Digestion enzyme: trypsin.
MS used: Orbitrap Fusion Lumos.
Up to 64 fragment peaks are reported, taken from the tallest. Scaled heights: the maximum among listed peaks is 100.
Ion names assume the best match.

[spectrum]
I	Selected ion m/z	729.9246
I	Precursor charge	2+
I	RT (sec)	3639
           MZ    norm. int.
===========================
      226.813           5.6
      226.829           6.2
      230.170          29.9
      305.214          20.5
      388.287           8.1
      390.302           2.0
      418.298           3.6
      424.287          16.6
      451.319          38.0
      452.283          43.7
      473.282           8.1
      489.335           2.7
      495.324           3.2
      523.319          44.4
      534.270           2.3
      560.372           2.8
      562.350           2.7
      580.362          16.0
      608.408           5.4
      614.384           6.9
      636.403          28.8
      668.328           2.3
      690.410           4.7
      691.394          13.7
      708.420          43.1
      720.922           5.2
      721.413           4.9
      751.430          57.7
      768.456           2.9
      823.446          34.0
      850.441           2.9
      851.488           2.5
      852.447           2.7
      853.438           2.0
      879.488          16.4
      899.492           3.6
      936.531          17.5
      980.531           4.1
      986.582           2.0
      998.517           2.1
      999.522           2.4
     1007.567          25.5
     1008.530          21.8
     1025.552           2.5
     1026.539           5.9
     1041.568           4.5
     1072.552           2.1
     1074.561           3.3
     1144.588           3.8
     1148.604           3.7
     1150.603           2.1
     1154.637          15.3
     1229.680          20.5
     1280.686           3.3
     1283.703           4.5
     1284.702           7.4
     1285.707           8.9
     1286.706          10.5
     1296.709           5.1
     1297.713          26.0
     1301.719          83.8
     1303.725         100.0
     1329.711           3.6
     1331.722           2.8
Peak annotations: y1 at 451.319 | y2 at 580.362 | y3 at 708.420 | y4 at 823.446 | y5 at 936.531 | y6 at 1007.567 | b1 at 452.283 | b2 at 523.319 | b3 at 636.403 | b4 at 751.430 | b5 at 879.488 | b6 at 1008.530 | y2-18 at 562.350 | y3-18 at 690.410 | y3-17 at 691.394 | a1 at 424.287 | a2 at 495.324 | a3 at 608.408 | a5 at 851.488 | a6 at 980.531 | prec-18(2+) at 720.922 | prec-17(2+) at 721.413 | cleaved tag at 305.214
Top hit: [+304.2071]-FAIDQEK[+304.2071]
Probability: 0.99
Chemical formula: C54[13C]14H109N11[15N]4O19 | Calculated monoisotopic mass: 1457.8375 Da | Precursor error: -2.0 ppm | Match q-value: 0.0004 | Precursor neutral mass: 1457.835 Da